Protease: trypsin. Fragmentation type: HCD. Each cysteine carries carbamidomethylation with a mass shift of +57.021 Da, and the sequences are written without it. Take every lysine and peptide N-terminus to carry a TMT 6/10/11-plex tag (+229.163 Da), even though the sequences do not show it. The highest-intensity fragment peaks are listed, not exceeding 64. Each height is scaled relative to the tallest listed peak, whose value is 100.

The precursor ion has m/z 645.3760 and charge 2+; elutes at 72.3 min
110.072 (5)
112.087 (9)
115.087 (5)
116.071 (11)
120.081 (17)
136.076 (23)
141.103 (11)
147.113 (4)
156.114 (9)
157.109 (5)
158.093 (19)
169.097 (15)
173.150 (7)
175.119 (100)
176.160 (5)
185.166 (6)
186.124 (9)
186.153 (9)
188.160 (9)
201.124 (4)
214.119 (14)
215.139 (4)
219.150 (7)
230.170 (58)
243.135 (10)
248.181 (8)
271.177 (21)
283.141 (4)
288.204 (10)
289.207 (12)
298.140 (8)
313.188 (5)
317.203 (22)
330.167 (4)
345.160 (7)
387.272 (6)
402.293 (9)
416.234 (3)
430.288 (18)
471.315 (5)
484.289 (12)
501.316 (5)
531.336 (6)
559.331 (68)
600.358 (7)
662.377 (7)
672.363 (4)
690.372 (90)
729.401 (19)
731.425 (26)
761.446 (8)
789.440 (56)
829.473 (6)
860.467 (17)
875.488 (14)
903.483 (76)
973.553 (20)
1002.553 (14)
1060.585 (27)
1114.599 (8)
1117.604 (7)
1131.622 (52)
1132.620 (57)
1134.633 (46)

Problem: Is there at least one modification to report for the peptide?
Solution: None.

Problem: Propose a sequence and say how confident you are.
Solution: SLEMVNVLR (confidence 99%)

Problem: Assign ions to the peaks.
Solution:
- 175.119: y1
- 288.204: y2
- 387.272: y3
- 501.316: y4
- 731.425: y6
- 860.467: y7
- 973.553: y8
- 317.203: b1
- 430.288: b2
- 559.331: b3
- 690.372: b4
- 789.440: b5
- 903.483: b6
- 1002.553: b7
- 157.109: y1-H2O
- 158.093: y1-NH3
- 271.177: y2-NH3
- 484.289: y4-NH3
- 672.363: b4-H2O
- 289.207: a1
- 402.293: a2
- 531.336: a3
- 662.377: a4
- 761.446: a5
- 875.488: a6
- 186.124: int. VN-CO
- 214.119: int. VN
- 215.139: int. LE-CO
- 243.135: int. LE
- 313.188: int. VNV
- 345.160: int. MVN
- 112.087: Imm-R-NH3
- 230.170: intact tag

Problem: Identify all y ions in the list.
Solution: y1, y2, y3, y4, y6, y7 and y8.

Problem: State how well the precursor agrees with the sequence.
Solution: The mass error is -0.1 ppm, as the calculated m/z is 645.3761.

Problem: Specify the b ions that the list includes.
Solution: b1, b2, b3, b4, b5, b6 and b7.